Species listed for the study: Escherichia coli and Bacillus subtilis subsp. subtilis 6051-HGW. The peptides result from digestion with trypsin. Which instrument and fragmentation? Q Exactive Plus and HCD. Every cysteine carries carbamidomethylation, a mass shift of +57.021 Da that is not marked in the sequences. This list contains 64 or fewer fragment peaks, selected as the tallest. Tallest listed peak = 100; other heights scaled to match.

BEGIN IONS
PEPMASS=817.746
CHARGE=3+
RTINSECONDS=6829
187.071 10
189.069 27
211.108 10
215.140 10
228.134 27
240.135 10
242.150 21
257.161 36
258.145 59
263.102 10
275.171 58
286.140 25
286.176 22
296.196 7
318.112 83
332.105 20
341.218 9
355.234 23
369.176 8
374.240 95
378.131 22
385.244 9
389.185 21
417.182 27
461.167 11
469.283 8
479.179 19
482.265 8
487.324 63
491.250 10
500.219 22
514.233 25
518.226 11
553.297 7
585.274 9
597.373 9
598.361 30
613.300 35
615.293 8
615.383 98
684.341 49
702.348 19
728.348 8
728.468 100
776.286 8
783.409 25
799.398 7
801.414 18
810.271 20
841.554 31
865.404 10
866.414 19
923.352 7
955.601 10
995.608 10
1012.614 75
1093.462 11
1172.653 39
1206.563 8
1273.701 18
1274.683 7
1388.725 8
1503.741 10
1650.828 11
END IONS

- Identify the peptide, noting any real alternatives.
  * MGEVTIAVFDDTCGNLIQIVQK	near certain, 99%

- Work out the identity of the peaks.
  728.468 -> y6; 615.383 -> y5; 374.240 -> y3; 318.112 -> b3; 1012.614 -> y9; 487.324 -> y4; 258.145 -> y2-NH3; 275.171 -> y2; 684.341 -> b7-H2O; 1172.653 -> y10; 257.161 -> y2-H2O; 613.300 -> b6-H2O; 841.554 -> y7; 598.361 -> y5-NH3; 228.134 -> internal NL; 189.069 -> b2; 417.182 -> b4; 286.140 -> internal GEV; 783.409 -> b8-H2O; 355.234 -> internal LIQ; 286.176 -> internal TIA; 500.219 -> b5-H2O; 378.131 -> internal FDD; 242.150 -> internal IQ; 389.185 -> a4; 332.105 -> internal CGN; 702.348 -> b7; 479.179 -> internal FDDT; 801.414 -> b8; 1273.701 -> y11; 1650.828 -> y14; 518.226 -> b5; 187.071 -> internal GE; 1503.741 -> y13; 263.102 -> internal FD; 215.140 -> internal TI; 955.601 -> y8; 341.218 -> internal NLI; 385.244 -> internal VTIA; 1388.725 -> y12

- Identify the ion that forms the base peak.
  It is y6 at m/z 728.468: the last 6 residues (IQIVQK), charge 1+.